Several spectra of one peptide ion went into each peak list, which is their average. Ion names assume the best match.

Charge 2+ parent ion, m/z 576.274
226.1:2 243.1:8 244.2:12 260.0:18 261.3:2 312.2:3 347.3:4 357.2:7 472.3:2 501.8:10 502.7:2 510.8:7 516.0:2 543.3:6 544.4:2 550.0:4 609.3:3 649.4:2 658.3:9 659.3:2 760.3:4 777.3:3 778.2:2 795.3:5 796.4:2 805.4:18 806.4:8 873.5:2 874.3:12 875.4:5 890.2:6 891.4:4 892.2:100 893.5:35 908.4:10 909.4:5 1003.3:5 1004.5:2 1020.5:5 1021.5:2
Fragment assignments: 244.2 [y2 +PK], 357.2 [y3 +I], 472.3 [y4 +D], 543.3 [y5 +A], 658.3 [y6 +D], 805.4 [y7 +F], 892.2 [y8 +S], 1020.5 [y9 +Q], 510.8 [y9++], 260.0 [b2 +MQ], 609.3 [b5 +SFD], 795.3 [b7 +AD], 908.4 [b8 +I], 226.1 [y2-H2O], 501.8 [y9-H2O++], 243.1 [b2-NH3], 777.3 [b7-H2O], 544.4 [y5 isotope], 659.3 [y6 isotope], 796.4 [b7 isotope], 806.4 [y7 isotope], 909.4 [b8 isotope], 1021.5 [y9 isotope]
Candidates, best first:
1. MQSFDADIPK - almost certain
Modifications: none; Formula: C50H78N12O17S; Calculated mass: 1150.5329 Da; Matched intensity: 72%; Species: Escherichia coli; Residues the ladder does not order: P9-K10

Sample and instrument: The sample analysed here came from Escherichia coli. MS/MS fragmentation: CID. Fragment tolerance: 0.5 m/z.